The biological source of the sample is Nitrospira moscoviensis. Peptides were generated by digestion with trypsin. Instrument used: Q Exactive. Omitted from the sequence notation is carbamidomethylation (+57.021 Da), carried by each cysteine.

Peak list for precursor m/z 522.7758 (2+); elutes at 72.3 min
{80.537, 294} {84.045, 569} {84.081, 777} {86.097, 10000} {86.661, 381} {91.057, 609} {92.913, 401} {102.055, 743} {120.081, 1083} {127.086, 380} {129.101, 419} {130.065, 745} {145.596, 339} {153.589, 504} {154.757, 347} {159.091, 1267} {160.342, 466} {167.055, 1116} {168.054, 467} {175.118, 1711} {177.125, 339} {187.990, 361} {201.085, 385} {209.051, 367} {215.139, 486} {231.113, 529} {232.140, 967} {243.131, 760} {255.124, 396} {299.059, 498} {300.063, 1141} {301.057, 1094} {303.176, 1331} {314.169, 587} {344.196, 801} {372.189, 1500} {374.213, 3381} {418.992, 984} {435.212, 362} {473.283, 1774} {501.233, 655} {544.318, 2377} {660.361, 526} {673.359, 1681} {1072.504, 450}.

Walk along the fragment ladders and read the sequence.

The precursor's neutral mass is 1043.537 Da, given m/z 522.7758 and charge 2+.

y series (read from the C-terminus; start 19.018, water plus a proton):
y1 175.118: +156.100 = R
y2 232.140: +57.022 = G
y3 303.176: +71.036 = A
y4 374.213: +71.037 = A
y5 473.283: +99.070 = V
y6 544.318: +71.035 = A
y7 673.359: +129.041 = E
Beyond the last y ion, up to the whole peptide (MH+): 371.19 = a gap (residues unknown)

Series: b; read from: N-terminus; start: a proton (1.007):
b ion 372.189: +371.182 = a gap (residues unknown)
b ion 501.233: +129.044 = E

Partial sequence: [gap 371.182]EAVAAGR.

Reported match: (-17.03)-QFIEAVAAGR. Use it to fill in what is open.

371.182: (-17.03)-QFI, 371.185 by calculation
The peptide's calculated mass is 1043.540 Da.

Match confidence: 0.99
Peak assignments: y1 +R 175.118, y2 +G 232.140, y3 +A 303.176, y4 +A 374.213, y5 +V 473.283, y6 +A 544.318, y7 +E 673.359, b3 +(-17.03)-QFI 372.189, b4 +E 501.233, a1 84.045, a2 231.113, a3 344.196, internal EA 201.085, internal IE-CO 215.139, internal IE 243.131, internal IEA 314.169, immonium L/I 86.097, immonium E 102.055, immonium F 120.081